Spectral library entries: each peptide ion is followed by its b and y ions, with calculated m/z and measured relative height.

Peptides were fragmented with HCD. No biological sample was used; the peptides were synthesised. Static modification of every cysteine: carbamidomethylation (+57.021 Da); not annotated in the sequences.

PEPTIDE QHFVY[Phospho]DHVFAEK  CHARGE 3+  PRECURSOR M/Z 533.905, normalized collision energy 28
(147.113,54) y1
(266.125,10) b2
(276.155,16) y2
(347.193,14) y3
(365.698,18) y6++
(423.211,2) y7++
(494.261,51) y4
(544.726,58) y8++
(593.329,36) y5
(594.260,45) y9++
(667.794,100) y10++
(727.300,10) b11++
(730.388,11) y6
(736.324,9) y11++
(845.415,5) y7
(1088.445,25) y8

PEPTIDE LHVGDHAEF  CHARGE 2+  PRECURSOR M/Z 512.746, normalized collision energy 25
(166.086,11) y1
(251.150,70) b2
(295.129,5) y2
(330.167,14) b6++
(350.219,20) b3
(365.685,21) b7++
(430.206,100) b8++
(456.204,48) y8++
(503.225,3) y4
(522.267,2) b5
(659.326,10) b6
(675.273,24) y6
(730.363,18) b7
(774.342,77) y7
(859.406,6) b8
(911.401,4) y8

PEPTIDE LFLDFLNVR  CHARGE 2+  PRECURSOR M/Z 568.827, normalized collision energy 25
(175.119,2) y1
(261.160,70) b2
(274.187,2) y2
(374.244,7) b3
(388.230,10) y3
(438.751,7) y7++
(489.271,7) b4
(501.314,13) y4
(512.285,8) y8++
(636.339,3) b5
(648.383,23) y5
(749.423,1) b6
(763.410,54) y6
(876.494,100) y7
(1023.562,11) y8

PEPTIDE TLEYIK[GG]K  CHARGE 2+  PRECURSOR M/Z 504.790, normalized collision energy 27
(147.113,3) y1
(215.139,47) b2
(344.182,12) b3
(389.251,13) y2
(397.724,2) y5++
(454.266,6) y6++
(502.335,15) y3
(507.245,3) b4
(620.329,1) b5
(665.398,37) y4
(794.441,100) y5
(907.525,4) y6

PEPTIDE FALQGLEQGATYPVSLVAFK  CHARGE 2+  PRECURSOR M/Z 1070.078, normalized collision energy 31
(147.113,10) y1
(219.113,54) b2
(294.181,23) y2
(332.197,26) b3
(365.218,44) y3
(460.255,14) b4
(464.287,31) y4
(517.277,18) b5
(577.371,14) y5
(630.361,10) b6
(664.403,37) y6
(759.404,10) b7
(860.524,100) y8
(887.462,8) b8
(904.483,1) y17++
(944.484,4) b9
(1015.521,3) b10
(1023.587,29) y9
(1116.568,3) b11
(1124.635,28) y10
(1195.672,14) y11
(1252.694,46) y12
(1279.632,3) b12
(1380.752,17) y13
(1475.753,2) b14
(1509.795,22) y14
(1622.879,5) y15
(1679.900,17) y16

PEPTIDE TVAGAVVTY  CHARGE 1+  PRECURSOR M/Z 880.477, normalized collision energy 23
(201.123,3) b2
(283.129,6) y2
(329.182,3) b4
(400.219,31) b5
(499.287,100) b6
(598.356,68) b7
(609.324,5) y6
(680.361,15) y7
(699.404,35) b8

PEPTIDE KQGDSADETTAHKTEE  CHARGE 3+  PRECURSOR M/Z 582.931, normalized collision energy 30
(148.060,45) y1
(257.161,18) b2
(322.156,27) y5++
(357.674,27) y6++
(378.151,9) y3
(408.198,27) y7++
(429.209,18) b4
(458.722,45) y8++
(506.246,45) y4
(516.241,18) b5
(523.243,27) y9++
(587.278,18) b6
(643.305,73) y5
(659.792,18) y12++
(702.305,73) b7
(714.342,73) y6
(717.305,18) y13++
(735.845,27) b14++
(745.816,100) y14++
(800.366,18) b15++
(809.845,55) y15++
(815.389,55) y7
(831.348,55) b8
(916.437,45) y8
(932.396,18) b9
(1033.443,9) b10
(1104.480,9) b11

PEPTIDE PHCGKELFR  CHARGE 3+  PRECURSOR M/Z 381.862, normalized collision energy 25
(175.119,20) y1
(235.119,24) b2
(290.637,8) b5++
(322.187,18) y2
(346.708,3) y5++
(355.158,8) b6++
(375.219,4) y6++
(395.150,2) b3
(411.700,3) b7++
(435.271,60) y3
(452.171,6) b4
(455.234,48) y7++
(523.764,100) y8++
(564.314,30) y4
(580.266,4) b5
(692.409,2) y5
(749.430,13) y6
(909.461,7) y7